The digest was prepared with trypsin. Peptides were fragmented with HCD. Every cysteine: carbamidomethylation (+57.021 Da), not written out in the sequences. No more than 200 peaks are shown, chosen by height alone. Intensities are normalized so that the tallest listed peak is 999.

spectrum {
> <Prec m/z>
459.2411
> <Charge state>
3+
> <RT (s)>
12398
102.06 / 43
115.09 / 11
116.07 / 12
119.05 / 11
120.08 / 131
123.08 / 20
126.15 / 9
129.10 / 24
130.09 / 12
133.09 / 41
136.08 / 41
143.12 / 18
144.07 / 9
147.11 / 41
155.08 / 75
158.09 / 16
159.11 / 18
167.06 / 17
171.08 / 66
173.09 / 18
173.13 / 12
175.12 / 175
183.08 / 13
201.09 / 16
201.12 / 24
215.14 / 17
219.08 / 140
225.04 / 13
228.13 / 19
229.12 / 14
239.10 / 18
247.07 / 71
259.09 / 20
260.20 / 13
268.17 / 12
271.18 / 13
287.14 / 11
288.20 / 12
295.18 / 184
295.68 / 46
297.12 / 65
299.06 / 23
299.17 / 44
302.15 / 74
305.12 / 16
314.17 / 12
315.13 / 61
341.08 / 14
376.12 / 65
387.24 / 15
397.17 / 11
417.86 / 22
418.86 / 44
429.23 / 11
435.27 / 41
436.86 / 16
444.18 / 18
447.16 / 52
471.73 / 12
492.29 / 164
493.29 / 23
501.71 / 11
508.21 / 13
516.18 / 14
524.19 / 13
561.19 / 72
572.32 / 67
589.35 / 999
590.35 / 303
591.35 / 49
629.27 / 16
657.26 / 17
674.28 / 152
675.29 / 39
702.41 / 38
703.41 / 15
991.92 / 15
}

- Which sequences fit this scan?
  DMEANLLPGFLR
Confidence: 0.99

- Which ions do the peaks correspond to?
  E immonium at 102.06; F immonium at 120.08; internal PG at 155.08; y1-NH3 at 158.09; internal EA-CO at 173.09; y1 at 175.12; internal EA-H2O at 183.08; internal EA at 201.09; a2 at 219.08; internal NL at 228.13; b2 at 247.07; internal LPG at 268.17; y2-NH3 at 271.18; y2 at 288.20; y5++ at 295.18; y5++ 13C at 295.68; internal EAN-H2O at 297.12; internal ANL at 299.17; internal PGF at 302.15; internal EAN at 315.13; b3 at 376.12; y3 at 435.27; b4 at 447.16; y4 at 492.29; y4 13C at 493.29; b5 at 561.19; y5-NH3 at 572.32; y5 at 589.35; y5 13C at 590.35; y5 13C2 at 591.35; b6-NH3 at 657.26; b6 at 674.28; b6 13C at 675.29

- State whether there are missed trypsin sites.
  Zero.

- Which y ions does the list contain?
  y1, y2, y3, y4 and y5.